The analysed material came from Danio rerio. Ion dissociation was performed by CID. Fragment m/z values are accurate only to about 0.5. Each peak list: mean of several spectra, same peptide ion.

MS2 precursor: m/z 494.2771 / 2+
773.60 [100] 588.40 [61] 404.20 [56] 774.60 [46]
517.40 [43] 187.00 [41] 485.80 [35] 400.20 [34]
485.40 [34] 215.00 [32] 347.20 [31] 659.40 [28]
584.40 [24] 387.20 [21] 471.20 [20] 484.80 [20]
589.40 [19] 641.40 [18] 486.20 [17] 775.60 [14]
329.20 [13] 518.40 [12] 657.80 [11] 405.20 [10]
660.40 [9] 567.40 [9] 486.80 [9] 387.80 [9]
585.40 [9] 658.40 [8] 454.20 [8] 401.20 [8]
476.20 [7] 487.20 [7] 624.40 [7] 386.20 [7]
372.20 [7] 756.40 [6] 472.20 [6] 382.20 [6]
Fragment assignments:
- a2+, 187.00
- b2+, 215.00
- b3+, 329.20
- y3+, 347.20
- a4+, 372.20
- b4-H2O+, 382.20
- y4-H2O+, 386.20
- y4-NH3+ or y8++, 387.20
- b4+, 400.20
- b4+ 13C, 401.20
- y4+, 404.20
- y4+ 13C, 405.20
- b5-NH3+, 454.20
- b5+, 471.20
- b5+ 13C, 472.20
- parent-H2O++, 485.40
- y5+, 517.40
- y5+ 13C, 518.40
- b6+, 584.40
- b6+ 13C, 585.40
- y6+, 588.40
- y6+ 13C, 589.40
- b7-NH3+, 624.40
- b7+ or y7-H2O+, 641.40
- y7+, 659.40
- y7+ 13C, 660.40
- y8-NH3+, 756.40
- y8+, 773.60
- y8+ 13C, 774.60
Best match: DVNAAIGSIK, probability 0.99
Mods: none | Theoretical neutral mass: 986.5397 Da | Explained intensity: 83%